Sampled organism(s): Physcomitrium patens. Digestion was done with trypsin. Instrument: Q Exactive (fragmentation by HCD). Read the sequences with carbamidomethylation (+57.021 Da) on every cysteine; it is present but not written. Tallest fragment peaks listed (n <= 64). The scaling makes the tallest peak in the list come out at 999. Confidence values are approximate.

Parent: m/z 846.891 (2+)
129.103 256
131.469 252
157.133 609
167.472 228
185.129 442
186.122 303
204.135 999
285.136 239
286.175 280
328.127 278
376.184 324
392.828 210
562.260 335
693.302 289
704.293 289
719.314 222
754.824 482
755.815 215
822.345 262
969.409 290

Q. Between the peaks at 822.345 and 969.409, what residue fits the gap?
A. The gap is 147.064, which matches phenylalanine (F), residue mass 147.068.

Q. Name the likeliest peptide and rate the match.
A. ALTATEHFEMWGDGK (prob. 0.99)

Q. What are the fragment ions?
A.
mz,ion
129.103,y1-18
157.133,a2
185.129,b2
186.122,y2-18
204.135,y2
285.136,int HF
286.175,b3
376.184,y4
562.260,y5
693.302,y6
704.293,y12(2+)
754.824,y13(2+)
822.345,y7
969.409,y8

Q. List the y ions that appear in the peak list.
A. y2, y4, y5, y6, y7, y8, y12 and y13.

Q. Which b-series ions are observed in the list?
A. b2 and b3.